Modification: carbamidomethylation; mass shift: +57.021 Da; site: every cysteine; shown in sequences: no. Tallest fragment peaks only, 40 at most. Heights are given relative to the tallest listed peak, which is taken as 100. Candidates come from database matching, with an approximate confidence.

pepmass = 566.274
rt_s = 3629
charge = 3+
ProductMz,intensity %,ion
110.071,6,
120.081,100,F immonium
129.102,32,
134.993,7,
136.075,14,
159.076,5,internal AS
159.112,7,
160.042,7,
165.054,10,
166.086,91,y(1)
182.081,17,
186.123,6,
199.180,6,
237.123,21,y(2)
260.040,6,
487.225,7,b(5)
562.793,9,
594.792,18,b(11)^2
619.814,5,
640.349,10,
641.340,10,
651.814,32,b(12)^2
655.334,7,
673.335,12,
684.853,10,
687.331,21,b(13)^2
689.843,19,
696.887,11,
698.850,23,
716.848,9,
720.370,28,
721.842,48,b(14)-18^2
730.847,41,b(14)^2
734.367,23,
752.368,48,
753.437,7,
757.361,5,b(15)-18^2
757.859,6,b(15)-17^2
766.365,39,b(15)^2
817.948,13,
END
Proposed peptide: RSGEGM[Oxidation]GIRLDNASAF
Confidence: 90%
Chemical formula: C69H113N23O25S | Calculated monoisotopic mass: 1695.7999 Da | Protein: Pyruvate carboxylase, mitochondrial (PC, P11498) | Protein positions: 398-413 | Species: Homo sapiens

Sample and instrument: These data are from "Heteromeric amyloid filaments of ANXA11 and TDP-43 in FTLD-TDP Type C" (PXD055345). organism=Homo sapiens. Recorded for this sample: material: prefrontal cortex, sarkosyl-insoluble filament extract; clinical group: FTLD-TDP type C; extract: sarkosyl-insoluble, chymotrypsin digest; fraction: 4. The digest was prepared with chymotrypsin. Instrument used: Q Exactive Plus. Fragmentation used: HCD.